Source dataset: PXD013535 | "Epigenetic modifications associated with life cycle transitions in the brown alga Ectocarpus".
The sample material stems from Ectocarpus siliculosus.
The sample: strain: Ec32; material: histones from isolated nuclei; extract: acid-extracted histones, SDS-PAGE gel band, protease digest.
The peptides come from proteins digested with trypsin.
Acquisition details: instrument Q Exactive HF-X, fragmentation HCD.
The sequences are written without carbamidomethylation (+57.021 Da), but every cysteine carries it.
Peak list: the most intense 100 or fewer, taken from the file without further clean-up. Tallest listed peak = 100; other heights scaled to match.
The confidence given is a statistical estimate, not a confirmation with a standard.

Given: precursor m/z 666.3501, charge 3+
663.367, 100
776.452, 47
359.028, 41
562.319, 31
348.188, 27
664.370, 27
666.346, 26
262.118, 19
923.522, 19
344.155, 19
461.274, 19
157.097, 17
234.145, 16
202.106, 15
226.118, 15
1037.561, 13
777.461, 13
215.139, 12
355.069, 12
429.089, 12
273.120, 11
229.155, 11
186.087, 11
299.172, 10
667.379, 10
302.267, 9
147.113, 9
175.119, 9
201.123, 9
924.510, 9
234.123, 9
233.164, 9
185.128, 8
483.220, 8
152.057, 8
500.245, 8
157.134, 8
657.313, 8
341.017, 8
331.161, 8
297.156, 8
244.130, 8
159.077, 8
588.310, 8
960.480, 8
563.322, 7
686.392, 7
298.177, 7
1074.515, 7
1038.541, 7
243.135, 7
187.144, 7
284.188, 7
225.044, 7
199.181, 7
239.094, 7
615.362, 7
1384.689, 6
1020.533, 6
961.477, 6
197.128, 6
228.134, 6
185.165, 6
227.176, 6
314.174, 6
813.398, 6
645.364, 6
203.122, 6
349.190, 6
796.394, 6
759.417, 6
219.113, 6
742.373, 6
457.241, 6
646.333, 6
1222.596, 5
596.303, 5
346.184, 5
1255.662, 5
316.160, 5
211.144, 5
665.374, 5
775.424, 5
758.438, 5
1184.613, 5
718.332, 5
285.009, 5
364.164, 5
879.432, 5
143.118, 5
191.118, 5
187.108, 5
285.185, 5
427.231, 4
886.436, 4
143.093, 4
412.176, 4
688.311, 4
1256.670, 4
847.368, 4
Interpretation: GVSANAIEAFNFLTTLNSK
Probability: 99%
Other contenders: n/a
PTMs: none | Formula: C89H141N23O29 | Precursor error: +1.0 ppm | Protein's organism: Ectocarpus siliculosus
What each peak is: y6 at 663.37, y7 at 776.45, y5 at 562.32, y3 at 348.19, y6 13C at 664.37, p³⁺ at 666.35, int FN at 262.12, y8 at 923.52, int SANA at 344.16, y4 at 461.27, b2 at 157.10, y2 at 234.15, b3-H2O at 226.12, y9 at 1037.56, y7 13C at 777.46, int LT at 215.14, int SAN at 273.12, int AN at 186.09, int NAI at 299.17, y1 at 147.11, int FN-CO at 234.12, int AI at 185.13, b6-NH3 at 483.22, b6 at 500.25, int AI-CO at 157.13, y3-NH3 at 331.16, b4-H2O at 297.16, b3 at 244.13, int SA at 159.08, b10 at 960.48, y5 13C at 563.32, b11 at 1074.52, int IE at 243.14, int LT-CO at 187.14, y9-NH3 at 1020.53, b10 13C at 961.48, int LT-H2O at 197.13, int LN at 228.13, int AIE at 314.17, y6-H2O at 645.36, y3 13C at 349.19, y7-NH3 at 759.42, int AF at 219.11, b8 at 742.37, y6-NH3 at 646.33, b7-NH3 at 596.30, y11 at 1255.66, y6 13C2 at 665.37, y7-H2O at 758.44, int AF-CO at 191.12, int VS at 187.11, y11 13C at 1256.67